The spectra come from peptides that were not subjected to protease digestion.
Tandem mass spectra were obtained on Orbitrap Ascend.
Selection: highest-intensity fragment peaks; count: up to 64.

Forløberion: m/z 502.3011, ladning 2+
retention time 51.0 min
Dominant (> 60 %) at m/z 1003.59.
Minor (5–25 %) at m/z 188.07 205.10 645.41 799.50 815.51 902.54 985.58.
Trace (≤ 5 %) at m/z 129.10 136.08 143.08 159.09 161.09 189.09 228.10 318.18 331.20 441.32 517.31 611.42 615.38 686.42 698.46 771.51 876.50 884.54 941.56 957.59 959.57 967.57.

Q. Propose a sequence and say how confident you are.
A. TSGIKKALW, probability 99%

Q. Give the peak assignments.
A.
Imm-W 159.09
a(2) 161.09
b(2) 189.09
y(1) 205.10
b(3)-H2O 228.10
y(2) 318.18
internal IKKA 441.32
y(4) 517.31
b(6) 615.38
y(5) 645.41
b(7) 686.42
a(8) 771.51
b(8) 799.50
y(7) 815.51
y(8)-H2O 884.54
y(8) 902.54
p 1003.59

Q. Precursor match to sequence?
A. Compared with the calculated m/z (502.3004), the error amounts to +1.4 ppm.

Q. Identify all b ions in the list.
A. b2, b6, b7 and b8.